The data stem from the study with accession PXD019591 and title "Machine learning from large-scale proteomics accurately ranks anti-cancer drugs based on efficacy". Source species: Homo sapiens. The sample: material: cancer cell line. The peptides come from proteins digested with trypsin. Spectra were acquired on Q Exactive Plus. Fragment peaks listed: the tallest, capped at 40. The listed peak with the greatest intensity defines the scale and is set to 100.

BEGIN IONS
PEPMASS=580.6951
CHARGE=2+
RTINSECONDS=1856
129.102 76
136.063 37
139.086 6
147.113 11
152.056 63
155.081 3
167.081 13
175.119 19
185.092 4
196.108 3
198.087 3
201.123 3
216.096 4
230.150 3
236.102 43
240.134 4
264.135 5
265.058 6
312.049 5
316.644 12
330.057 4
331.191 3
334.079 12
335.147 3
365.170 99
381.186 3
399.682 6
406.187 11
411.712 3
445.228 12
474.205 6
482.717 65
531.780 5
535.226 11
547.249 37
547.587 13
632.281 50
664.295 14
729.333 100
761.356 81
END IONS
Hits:
- S(+79.97)PS(+79.97)PPEAC(+57.02)R 99%
Mods: phosphorylation on S1, phosphorylation on S3 and carbamidomethylation on C8 | Chemical formula: C40H67N13O21P2S | Theoretical neutral mass: 1159.3770 Da | Precursor error: -1.2 ppm | Intensity explained: 40% | Backbone bonds with an ion: 7 of 8 | Species: Homo sapiens | Precursor neutral mass: 1159.376 Da | Order taken from the database: S1-P2
Annotated peaks: 175.119 is y1, 335.147 is y2, 406.187 is y3, 535.226 is y4, 632.281 is y5, 316.644 is y5++, 729.333 is y6, 365.170 is y6++, 265.058 is b2, 399.682 is y7-H3PO4++, 167.081 is b2-H3PO4, 334.079 is b3-H3PO4